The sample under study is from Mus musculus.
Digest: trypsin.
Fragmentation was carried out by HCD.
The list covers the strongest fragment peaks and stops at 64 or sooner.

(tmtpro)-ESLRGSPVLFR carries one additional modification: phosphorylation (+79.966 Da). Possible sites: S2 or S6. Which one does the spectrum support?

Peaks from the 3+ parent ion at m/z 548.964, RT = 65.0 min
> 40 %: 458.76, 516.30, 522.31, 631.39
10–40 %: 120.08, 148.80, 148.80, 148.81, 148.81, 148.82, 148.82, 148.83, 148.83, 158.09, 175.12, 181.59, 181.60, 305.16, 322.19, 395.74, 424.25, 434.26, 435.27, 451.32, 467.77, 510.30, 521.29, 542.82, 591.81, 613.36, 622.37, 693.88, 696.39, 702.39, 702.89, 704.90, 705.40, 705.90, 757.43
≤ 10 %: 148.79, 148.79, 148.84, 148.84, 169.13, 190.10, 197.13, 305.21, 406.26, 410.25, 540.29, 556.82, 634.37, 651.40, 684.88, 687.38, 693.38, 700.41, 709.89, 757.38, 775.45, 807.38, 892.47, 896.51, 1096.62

Site = S6; peptide = (tmtpro)-ESLRGS(ph)PVLFR. S6, not S2, is consistent with b(4)²⁺ at 395.74, b(5)²⁺ at 424.25 and b(2) at 521.29.

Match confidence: 99%
Assigned peaks:
120.08: F immonium
158.09: y(1)-NH3
169.13: int(PV-CO)
175.12: y(1)
197.13: int(PV)
305.16: y(2)-NH3
305.21: intact tag
322.19: y(2)
395.74: b(4)²⁺
406.26: a(1)
424.25: b(5)²⁺
434.26: b(1)
435.27: y(3)
458.76: b(6)-H3PO4²⁺
516.30: parent-H3PO4³⁺
521.29: b(2)
556.82: b(8)-H3PO4²⁺
613.36: b(9)-H3PO4²⁺
631.39: y(5)
634.37: b(3)
700.41: y(6)-H3PO4
757.43: y(7)-H3PO4